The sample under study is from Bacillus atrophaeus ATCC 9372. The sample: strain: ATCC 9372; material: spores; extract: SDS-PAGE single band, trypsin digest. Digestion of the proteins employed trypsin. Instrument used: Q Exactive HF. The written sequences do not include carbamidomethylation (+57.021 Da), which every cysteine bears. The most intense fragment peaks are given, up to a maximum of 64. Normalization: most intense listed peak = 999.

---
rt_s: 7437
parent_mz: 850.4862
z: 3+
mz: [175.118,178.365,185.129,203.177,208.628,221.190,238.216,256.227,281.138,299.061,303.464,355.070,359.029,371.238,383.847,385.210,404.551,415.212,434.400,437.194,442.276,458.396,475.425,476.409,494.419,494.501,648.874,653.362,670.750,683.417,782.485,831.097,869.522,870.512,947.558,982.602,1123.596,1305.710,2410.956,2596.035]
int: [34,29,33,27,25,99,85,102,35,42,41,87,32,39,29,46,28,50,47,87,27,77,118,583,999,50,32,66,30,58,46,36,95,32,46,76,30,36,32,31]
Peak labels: 175.12 y1+ | 185.13 b2+ | 371.24 y3+ | 385.21 b4+ | 442.28 y4+ | 648.87 y12-NH3++ | 653.36 b13-H2O++ | 683.42 y6+ | 782.49 y7+ | 869.52 y8+ | 982.60 y9+ | 1123.60 b11+ | 1305.71 b13-H2O+
Interpretation: ALAELPSRDGLLSMLLSVLQAPVR
How sure: probable, 90%
Intensity explained: 18%; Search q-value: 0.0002; Precursor neutral mass: 2548.437 Da